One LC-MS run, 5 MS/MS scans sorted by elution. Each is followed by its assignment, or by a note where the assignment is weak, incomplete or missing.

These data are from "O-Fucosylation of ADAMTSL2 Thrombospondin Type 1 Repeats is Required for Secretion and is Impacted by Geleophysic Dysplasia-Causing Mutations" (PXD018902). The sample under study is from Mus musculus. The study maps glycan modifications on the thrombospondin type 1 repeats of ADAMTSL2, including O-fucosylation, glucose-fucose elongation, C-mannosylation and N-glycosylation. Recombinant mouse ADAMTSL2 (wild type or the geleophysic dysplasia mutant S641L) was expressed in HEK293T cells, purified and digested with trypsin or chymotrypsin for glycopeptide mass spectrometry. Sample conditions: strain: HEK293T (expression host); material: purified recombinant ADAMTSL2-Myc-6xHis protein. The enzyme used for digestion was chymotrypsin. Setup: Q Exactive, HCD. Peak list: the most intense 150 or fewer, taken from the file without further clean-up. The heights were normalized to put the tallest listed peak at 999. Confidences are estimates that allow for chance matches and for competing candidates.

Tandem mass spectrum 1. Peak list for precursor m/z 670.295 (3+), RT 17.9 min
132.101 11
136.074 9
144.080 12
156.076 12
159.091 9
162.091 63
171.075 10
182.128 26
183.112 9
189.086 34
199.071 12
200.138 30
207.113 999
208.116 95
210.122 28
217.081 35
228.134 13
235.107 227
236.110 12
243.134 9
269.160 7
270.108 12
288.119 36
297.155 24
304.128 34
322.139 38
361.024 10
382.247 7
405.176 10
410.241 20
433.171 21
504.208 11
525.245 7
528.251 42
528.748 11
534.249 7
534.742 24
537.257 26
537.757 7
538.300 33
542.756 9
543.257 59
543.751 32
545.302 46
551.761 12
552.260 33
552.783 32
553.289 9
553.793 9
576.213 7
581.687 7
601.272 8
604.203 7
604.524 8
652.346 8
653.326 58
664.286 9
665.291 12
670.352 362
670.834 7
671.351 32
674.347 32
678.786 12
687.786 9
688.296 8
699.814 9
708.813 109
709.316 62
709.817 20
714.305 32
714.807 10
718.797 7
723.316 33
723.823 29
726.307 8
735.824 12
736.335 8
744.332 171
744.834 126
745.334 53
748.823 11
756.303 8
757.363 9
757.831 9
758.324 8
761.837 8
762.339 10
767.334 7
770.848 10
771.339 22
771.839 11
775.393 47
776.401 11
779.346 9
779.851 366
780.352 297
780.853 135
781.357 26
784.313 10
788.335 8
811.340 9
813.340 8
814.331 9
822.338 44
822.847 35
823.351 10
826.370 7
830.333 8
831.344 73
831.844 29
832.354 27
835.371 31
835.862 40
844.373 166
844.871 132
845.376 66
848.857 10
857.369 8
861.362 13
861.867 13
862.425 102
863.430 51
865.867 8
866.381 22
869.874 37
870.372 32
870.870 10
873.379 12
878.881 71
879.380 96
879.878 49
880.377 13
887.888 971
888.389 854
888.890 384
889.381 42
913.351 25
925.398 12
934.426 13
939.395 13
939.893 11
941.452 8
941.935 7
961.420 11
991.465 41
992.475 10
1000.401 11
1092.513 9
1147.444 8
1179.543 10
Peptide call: not identified

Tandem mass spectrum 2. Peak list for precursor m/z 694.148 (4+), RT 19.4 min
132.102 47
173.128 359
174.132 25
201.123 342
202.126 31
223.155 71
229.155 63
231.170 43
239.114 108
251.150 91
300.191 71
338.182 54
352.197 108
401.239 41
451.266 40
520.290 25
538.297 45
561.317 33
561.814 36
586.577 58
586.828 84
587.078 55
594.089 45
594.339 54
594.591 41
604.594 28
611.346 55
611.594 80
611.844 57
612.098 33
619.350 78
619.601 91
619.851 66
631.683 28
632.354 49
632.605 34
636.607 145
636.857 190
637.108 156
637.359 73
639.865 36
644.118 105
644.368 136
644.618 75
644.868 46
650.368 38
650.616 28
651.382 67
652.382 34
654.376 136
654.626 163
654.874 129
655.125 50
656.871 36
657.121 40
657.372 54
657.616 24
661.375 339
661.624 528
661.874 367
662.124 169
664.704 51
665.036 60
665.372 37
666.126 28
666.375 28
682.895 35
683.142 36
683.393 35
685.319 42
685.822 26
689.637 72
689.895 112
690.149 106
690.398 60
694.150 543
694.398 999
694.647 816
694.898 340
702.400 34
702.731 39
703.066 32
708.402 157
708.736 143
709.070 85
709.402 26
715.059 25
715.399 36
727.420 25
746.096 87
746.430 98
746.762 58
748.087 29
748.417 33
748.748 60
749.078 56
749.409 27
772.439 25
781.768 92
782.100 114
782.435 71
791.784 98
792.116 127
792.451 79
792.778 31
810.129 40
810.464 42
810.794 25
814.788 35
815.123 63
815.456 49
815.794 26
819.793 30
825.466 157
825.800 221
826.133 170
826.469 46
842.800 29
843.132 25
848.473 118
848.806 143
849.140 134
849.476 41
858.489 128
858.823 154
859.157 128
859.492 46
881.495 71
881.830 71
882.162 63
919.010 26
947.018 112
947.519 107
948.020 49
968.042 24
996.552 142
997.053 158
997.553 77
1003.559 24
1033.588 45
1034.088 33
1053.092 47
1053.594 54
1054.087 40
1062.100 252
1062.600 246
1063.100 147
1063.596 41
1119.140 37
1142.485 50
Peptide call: SLVTHIPAGARDIQIVERK[Carbamidomethyl]KSADVL
Probability correct: 0.15
Not ruled out: SLVTHIPAGARDIQIVERKK[Carbamidomethyl]SADVL 0.10; SLVTHIPAGARD[Carbamidomethyl]IQIVERKKSADVL 0.05
The doubt is over which residue is modified.
Annotation under the best match: 694.398 is precursor++++ M+1, 694.647 is precursor++++ M+2, 694.150 is precursor++++, 173.128 is a2, 201.123 is b2, 694.898 is precursor++++ M+3, 1062.100 is y19++, 1062.600 is y19++ M+1, 825.800 is y22+++ M+1, 826.133 is y22+++ M+2, 708.402 is y19+++, 825.466 is y22+++, 858.823 is y23+++ M+1, 1063.100 is y19++ M+2, 708.736 is y19+++ M+1, 848.806 is b23+++ M+1, 644.368 is y23++++ M+1, 849.140 is b23+++ M+2, 859.157 is y23+++ M+2, 858.489 is y23+++, 792.116 is y21+++ M+1, 848.473 is b23+++, 689.895 is precursor-NH3++++, 352.197 is int. THI, 690.149 is precursor-NH3++++ M+1, 644.118 is y23++++, 746.430 is y20+++ M+1, 791.784 is y21+++, 619.601 is y22++++ M+1, 746.096 is y20+++, 709.070 is y19+++ M+2, 792.451 is y21+++ M+2, 619.350 is y22++++, 644.618 is y23++++ M+2, 689.637 is precursor-H2O++++, 300.191 is b3, 881.495 is b24+++, 881.830 is b24+++ M+1, 651.382 is b6, 619.851 is y22++++ M+2, 882.162 is b24+++ M+2, 690.398 is precursor-NH3++++ M+2, 746.762 is y20+++ M+2, 1053.594 is y19-H2O++ M+1, 657.372 is b13-H2O++, 338.182 is int. VTH, 1053.092 is y19-H2O++, 132.102 is y1, 859.492 is y23+++ M+3, 644.868 is y23++++ M+3, 826.469 is y22+++ M+3, 538.297 is b5, 231.170 is y2, 810.464 is b22+++ M+1, 401.239 is b4, 1063.596 is y19++ M+3, 849.476 is b23+++ M+3, 1054.087 is y19-H2O++ M+2, 451.266 is int. LVTH, 810.129 is b22+++, 652.382 is b6 M+1, 202.126 is b2 M+1, 792.778 is y21+++ M+3, 709.402 is y19+++ M+3, 174.132 is a2 M+1, 520.290 is b5-H2O, 810.794 is b22+++ M+2

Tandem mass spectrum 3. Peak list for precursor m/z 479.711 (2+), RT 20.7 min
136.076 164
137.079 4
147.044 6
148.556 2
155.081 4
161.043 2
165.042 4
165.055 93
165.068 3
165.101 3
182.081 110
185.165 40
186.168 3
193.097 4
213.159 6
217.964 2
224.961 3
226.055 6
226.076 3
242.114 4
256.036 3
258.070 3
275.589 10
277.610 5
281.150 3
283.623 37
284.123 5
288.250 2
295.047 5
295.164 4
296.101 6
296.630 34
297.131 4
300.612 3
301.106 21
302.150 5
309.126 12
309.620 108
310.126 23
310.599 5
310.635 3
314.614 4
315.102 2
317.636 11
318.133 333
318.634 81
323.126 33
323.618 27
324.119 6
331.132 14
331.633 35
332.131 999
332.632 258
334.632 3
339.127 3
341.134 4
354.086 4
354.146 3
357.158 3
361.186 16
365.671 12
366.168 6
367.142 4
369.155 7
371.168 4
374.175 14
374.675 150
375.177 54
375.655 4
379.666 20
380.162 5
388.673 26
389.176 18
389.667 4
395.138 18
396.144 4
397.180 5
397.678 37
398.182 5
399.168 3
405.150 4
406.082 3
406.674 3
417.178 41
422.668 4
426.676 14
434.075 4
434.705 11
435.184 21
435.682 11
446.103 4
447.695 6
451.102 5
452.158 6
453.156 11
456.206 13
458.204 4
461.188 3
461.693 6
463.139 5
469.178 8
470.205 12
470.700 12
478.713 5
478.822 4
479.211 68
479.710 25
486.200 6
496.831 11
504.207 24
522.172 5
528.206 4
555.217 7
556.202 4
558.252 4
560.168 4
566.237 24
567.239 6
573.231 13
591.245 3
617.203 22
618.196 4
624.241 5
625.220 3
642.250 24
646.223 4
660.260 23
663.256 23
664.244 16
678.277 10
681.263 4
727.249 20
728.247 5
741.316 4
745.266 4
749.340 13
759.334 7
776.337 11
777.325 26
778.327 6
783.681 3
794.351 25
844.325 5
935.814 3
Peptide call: SPGFDSSVY
Probability correct: 0.65
Not ruled out: none found
Annotation: 136.076 is immonium Y, 182.081 is y1, 479.710 is precursor++, 504.207 is b5, 660.260 is b7-H2O, 573.231 is b6-H2O, 470.700 is precursor-H2O++, 678.277 is b7, 759.334 is b8-H2O, 486.200 is b5-H2O, 137.079 is immonium Y M+1, 242.114 is b3, 371.168 is b4-H2O, 591.245 is b6, 281.150 is y2

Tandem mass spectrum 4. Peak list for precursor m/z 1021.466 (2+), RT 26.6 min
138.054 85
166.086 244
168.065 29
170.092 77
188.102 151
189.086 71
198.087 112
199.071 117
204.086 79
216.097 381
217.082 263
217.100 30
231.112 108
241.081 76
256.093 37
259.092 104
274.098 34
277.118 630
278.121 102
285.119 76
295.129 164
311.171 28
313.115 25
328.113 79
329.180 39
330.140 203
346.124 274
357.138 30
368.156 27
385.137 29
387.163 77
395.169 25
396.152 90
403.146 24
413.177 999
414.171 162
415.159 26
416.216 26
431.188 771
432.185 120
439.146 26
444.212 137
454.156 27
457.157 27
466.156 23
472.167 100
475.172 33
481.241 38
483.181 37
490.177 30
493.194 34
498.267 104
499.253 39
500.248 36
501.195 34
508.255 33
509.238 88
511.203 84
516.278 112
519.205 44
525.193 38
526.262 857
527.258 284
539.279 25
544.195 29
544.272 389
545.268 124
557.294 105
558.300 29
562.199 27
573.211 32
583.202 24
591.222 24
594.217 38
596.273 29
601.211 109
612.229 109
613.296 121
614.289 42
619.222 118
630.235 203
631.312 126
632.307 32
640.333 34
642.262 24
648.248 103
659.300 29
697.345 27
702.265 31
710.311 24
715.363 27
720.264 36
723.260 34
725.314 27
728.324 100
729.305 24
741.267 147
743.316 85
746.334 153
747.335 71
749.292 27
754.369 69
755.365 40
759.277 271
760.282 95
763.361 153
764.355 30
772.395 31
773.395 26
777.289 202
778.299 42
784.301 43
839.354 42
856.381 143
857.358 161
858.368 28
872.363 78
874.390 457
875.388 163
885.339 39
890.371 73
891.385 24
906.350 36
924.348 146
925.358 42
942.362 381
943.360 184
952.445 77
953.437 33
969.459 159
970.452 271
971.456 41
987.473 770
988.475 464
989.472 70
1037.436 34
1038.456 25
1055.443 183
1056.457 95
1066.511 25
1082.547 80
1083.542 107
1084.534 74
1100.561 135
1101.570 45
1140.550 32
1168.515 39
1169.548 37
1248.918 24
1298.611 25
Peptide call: [Carbamidomethyl]-SANTISDQLLGTGSESEEF
Probability correct: 0.75
Not ruled out: none found
Annotation: 413.177 is b4-H2O, 526.262 is b5-H2O, 431.188 is b4, 987.473 is b9, 277.118 is y2-H2O, 988.475 is b9 M+1, 874.390 is b8, 544.272 is b5, 942.362 is y9, 216.097 is b2, 346.124 is int. ESE, 970.452 is b9-NH3, 217.082 is int. SE, 166.086 is y1, 330.140 is b3, 943.360 is y9 M+1, 1055.443 is y10, 295.129 is y2, 875.388 is b8 M+1, 857.358 is b8-NH3, 969.459 is b9-H2O, 746.334 is b7, 188.102 is a2, 924.348 is y9-H2O, 856.381 is b8-H2O, 1100.561 is b10, 613.296 is b6-H2O, 199.071 is int. SE-H2O, 516.278 is a5, 198.087 is b2-H2O, 1083.542 is b10-NH3, 259.092 is int. EE, 278.121 is y2-H2O M+1, 728.324 is b7-H2O, 511.203 is y4, 1082.547 is b10-H2O, 328.113 is int. ESE-H2O, 241.081 is int. EE-H2O, 189.086 is int. SE-CO, 747.335 is b7 M+1, 989.472 is b9 M+2, 1101.570 is b10 M+1, 784.301 is y7, 925.358 is y9-H2O M+1, 971.456 is b9-NH3 M+1, 329.180 is int. NTI, 885.339 is y8, 493.194 is y4-H2O, 1037.436 is y10-H2O, 1140.550 is b11-NH3, 217.100 is b2 M+1, 858.368 is b8-NH3 M+1, 311.171 is int. NTI-H2O, 416.216 is int. NTIS, 313.115 is b3-NH3, 1298.611 is b13-NH3, 729.305 is b7-NH3

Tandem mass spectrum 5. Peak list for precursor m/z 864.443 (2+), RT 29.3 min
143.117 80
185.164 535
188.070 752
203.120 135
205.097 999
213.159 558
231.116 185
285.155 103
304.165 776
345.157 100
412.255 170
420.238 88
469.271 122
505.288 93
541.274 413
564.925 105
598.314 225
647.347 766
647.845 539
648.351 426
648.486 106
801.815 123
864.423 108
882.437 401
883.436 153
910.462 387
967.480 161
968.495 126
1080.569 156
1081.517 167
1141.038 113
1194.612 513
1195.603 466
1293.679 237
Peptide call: IVAQGPTN[Deamidated]QGLNVMVW
Probability correct: 0.60
Not ruled out: IVAQGPTNQ[Deamidated]GLNVMVW 0.35
The doubt is over which residue is modified.
Taxon: Mus musculus
Annotation under the best match: 205.097 is y1, 304.165 is y2, 213.159 is b2, 185.164 is a2, 1194.612 is b12, 910.462 is b9, 1293.679 is b13, 231.116 is int. VM, 412.255 is b4, 967.480 is b10, 1080.569 is b11, 203.120 is int. VM-CO, 469.271 is b5, 285.155 is int. GLN, 345.157 is int. NVM